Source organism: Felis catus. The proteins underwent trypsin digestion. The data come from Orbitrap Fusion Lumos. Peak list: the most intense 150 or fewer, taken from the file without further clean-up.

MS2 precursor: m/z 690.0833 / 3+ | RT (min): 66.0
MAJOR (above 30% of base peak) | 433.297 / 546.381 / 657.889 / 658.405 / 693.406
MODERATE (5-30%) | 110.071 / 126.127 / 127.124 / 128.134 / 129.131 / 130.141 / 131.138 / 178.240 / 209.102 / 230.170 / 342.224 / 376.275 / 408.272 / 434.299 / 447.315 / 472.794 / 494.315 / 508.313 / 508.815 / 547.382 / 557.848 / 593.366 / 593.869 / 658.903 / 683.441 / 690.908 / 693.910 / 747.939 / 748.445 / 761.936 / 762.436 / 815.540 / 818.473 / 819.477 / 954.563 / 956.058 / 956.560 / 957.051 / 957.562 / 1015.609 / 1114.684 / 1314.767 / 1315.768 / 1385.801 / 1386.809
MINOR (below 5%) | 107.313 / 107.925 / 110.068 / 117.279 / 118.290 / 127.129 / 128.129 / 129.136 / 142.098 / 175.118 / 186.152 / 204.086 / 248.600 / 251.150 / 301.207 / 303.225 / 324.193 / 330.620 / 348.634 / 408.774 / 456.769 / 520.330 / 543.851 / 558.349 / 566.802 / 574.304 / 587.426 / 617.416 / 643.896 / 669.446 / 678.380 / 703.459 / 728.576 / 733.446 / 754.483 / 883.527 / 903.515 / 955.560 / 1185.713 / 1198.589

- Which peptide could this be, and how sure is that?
  [TMT6plex]-K[TMT6plex]LDEAVAEAHLGK[TMT6plex]
Assignment confidence: 99%
Runners-up: none in contention

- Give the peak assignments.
  110.071 -> imm. H, 126.127 -> reporter, 127.124 -> reporter, 127.129 -> reporter, 128.129 -> reporter, 128.134 -> reporter, 129.131 -> reporter, 129.136 -> reporter, 130.141 -> reporter, 131.138 -> reporter, 209.102 -> int AH, 230.170 -> cleaved tag, 251.150 -> int HL, 342.224 -> y4++, 376.275 -> y1, 408.272 -> b3++, 408.774 -> b3++ 13C, 433.297 -> y2, 434.299 -> y2 13C, 472.794 -> b4++, 508.313 -> b5++, 508.815 -> b5++ 13C, 546.381 -> y3, 547.382 -> y3 13C, 557.848 -> b6++, 558.349 -> b6++ 13C, 587.426 -> b1, 593.366 -> b7++, 593.869 -> b7++ 13C, 657.889 -> b8++, 683.441 -> y4, 693.406 -> b9++, 693.910 -> b9++ 13C, 754.483 -> y5, 761.936 -> b10++, 762.436 -> b10++ 13C, 815.540 -> b3, 818.473 -> b11++, 883.527 -> y6, 954.563 -> y7, 955.560 -> y7 13C, 1114.684 -> b6, 1185.713 -> b7, 1314.767 -> b8, 1315.768 -> b8 13C, 1385.801 -> b9, 1386.809 -> b9 13C

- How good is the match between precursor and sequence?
  Taking 690.0838 as the calculated m/z, the error equals -0.8 ppm.

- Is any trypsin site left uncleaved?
  1, after K1.

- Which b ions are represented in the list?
  b1, b3, b4, b5, b6, b7, b8, b9, b10 and b11.

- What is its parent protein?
  S-adenosyl-L-homocysteine hydrolase NAD binding domain-containing protein (AHCY, A0ABI7Z0G6), residues 397 to 409.